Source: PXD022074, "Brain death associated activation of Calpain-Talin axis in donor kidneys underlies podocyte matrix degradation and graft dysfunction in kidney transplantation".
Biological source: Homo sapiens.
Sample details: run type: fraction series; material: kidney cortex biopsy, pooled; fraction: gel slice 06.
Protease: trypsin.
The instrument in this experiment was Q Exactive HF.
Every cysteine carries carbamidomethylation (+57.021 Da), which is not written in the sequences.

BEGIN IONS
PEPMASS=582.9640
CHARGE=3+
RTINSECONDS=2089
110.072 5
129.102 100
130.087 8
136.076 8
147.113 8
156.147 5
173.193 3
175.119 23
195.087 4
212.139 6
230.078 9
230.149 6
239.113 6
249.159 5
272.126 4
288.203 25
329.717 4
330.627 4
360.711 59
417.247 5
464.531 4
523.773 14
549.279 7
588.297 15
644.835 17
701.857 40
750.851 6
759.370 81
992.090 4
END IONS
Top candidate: TKDNLENPDFREIR
Probability correct: 99%
Lower-ranked matches: none
Modifications: none | Molecular formula: C74H119N23O26 | Monoisotopic mass: 1745.8697 Da | Error: +0.3 ppm | Matched intensity: 65% | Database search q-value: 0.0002 | Protein's organism: Homo sapiens | Residues whose order the peaks leave open: N7-D9, F10-R11
Fragment assignments:
y1: 175.12
b2-H2O: 212.14
internal DN: 230.08
b2: 230.15
y2: 288.20
y5++: 360.71
y3: 417.25
y8++: 523.77
y13+++: 549.28
y9++: 588.30
y10++: 644.84
y11++: 701.86
y12-NH3++: 750.85
y12++: 759.37